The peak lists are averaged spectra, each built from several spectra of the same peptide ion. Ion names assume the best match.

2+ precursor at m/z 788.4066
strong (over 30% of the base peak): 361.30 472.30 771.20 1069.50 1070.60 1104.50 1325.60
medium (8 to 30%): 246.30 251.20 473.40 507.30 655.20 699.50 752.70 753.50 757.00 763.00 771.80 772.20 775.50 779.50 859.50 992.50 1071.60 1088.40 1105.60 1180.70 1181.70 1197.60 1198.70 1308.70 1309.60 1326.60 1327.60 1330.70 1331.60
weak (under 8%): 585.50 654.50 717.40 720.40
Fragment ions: 246.30 is y2 +AR, 472.30 is y4 +PE, 585.50 is y5 +I, 699.50 is y6 +N, 1069.50 is y9 +PLC(cam), 1197.60 is y10 +Q, 1325.60 is y11 +Q, 251.20 is b2 +HL, 507.30 is b4 +QQ, 717.40 is b6 +PL, 1104.50 is b9 +C(cam)NI, 1330.70 is b11 +PE, 1180.70 is y10-NH3, 1308.70 is y11-NH3, 654.50 is y11-H2O^2+, 361.30 is b3-H2O, 859.50 is y7 or b7-H2O, 779.50 is precursor-H2O^2+, 473.40 is y4 isotope, 1070.60 is y9 isotope, 1105.60 is b9 isotope, 1181.70 is y10-NH3 isotope, 1198.70 is y10 isotope, 1309.60 is y11-NH3 isotope, 1326.60 is y11 isotope, 1331.60 is b11 isotope
Putative peptide: HLQQPLC(cam)NIPEAR
Confidence in the match: 99%
Modifications: carbamidomethylation on C7
Calculated monoisotopic mass: 1574.7987 Da
Bond coverage: 8 of 12
Residues whose order the peaks leave open: H1-L2, P5-L6, P10-E11, A12-R13

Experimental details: Species of origin: Escherichia coli. The data were collected using CID fragmentation. Fragments were measured at unit resolution, so match them within 0.5 m/z.